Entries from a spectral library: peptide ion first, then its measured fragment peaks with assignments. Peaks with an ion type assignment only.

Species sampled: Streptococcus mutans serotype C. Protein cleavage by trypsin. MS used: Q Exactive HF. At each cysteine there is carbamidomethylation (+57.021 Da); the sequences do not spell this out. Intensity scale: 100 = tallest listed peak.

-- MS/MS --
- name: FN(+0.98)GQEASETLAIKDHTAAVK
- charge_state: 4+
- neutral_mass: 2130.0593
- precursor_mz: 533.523
147.113 | 59 (y1)
157.134 | 35 (int(LA-CO))
173.056 | 14 (int(N(+0.98)G))
173.093 | 28 (int(TA))
185.128 | 15 (int(LA))
186.089 | 13 (int(GQ))
187.144 | 66 (int(TL-CO))
199.072 | 15 (int(SE-H2O))
201.087 | 31 (int(EA))
215.139 | 43 (int(TL))
217.081 | 15 (int(SE))
244.130 | 12 (int(KD))
246.181 | 15 (y2)
286.177 | 25 (int(TLA))
301.113 | 45 (int(N(+0.98)GQ))
317.219 | 24 (y3)
318.132 | 12 (int(SET))
320.124 | 13 (b3)
388.257 | 15 (y4)
435.247 | 33 (y8²⁺)
448.184 | 28 (b4)
489.304 | 29 (y5)
491.788 | 38 (y9²⁺)
527.306 | 76 (y10²⁺)
577.226 | 47 (b5)
583.846 | 42 (y11²⁺)
626.357 | 60 (y6)
634.372 | 47 (y12²⁺)
717.282 | 26 (b7-H2O)
723.378 | 46 (y7-H2O)
741.390 | 75 (y7)
869.483 | 100 (y8)
982.569 | 46 (y9)
Confidence in the match: almost certain, 98%

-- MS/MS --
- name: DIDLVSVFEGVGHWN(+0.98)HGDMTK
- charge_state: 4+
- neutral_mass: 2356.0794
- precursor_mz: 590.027
187.107 | 3 (int(VS))
201.123 | 100 (a2)
229.118 | 30 (b2)
248.161 | 4 (y2)
249.120 | 3 (int(FE-CO))
277.115 | 3 (int(FE))
344.146 | 17 (b3)
379.198 | 3 (y3)
551.238 | 3 (y5)
670.299 | 5 (y12²⁺)
688.302 | 16 (y6)
725.814 | 3 (y13-H2O²⁺)
803.329 | 5 (y7)
901.395 | 5 (y16²⁺)
989.409 | 9 (y8)
1183.497 | 4 (y10)
Confidence in the match: almost certain, 99%

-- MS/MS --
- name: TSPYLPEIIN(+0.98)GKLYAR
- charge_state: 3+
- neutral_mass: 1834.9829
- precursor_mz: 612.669
136.076 | 37 (imm(Y))
161.092 | 27 (a2)
175.119 | 38 (y1)
189.087 | 14 (b2)
340.186 | 51 (int(LPE))
354.212 | 9 (y6²⁺)
374.206 | 20 (int(PYL))
409.221 | 12 (y3)
411.726 | 11 (y7²⁺)
522.309 | 19 (y4)
600.302 | 10 (int(PYLPE))
637.856 | 54 (y11²⁺)
707.420 | 48 (y6)
713.382 | 12 (int(PYLPEI))
805.421 | 6 (y7-NH3)
822.446 | 100 (y7)
935.530 | 50 (y8)
1048.608 | 24 (y9)
1177.646 | 11 (y10)
1274.706 | 37 (y11)
Confidence in the match: almost certain, 99%

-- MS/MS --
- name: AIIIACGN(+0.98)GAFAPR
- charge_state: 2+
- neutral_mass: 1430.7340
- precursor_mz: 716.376
120.081 | 16 (imm(F))
133.043 | 4 (imm(C(cam)))
157.134 | 35 (a2)
175.119 | 17 (y1)
185.128 | 75 (b2)
199.180 | 42 (int(II-CO))
227.175 | 20 (int(II))
255.144 | 5 (y2-NH3)
272.172 | 25 (y2)
298.212 | 66 (b3)
343.210 | 5 (y3)
411.293 | 6 (b4)
490.275 | 8 (y4)
618.336 | 67 (y6)
733.360 | 16 (y7)
790.386 | 53 (y8)
950.414 | 67 (y9)
1021.450 | 100 (y10)
1134.533 | 41 (y11)
1247.616 | 6 (y12)
Confidence in the match: almost certain, 99%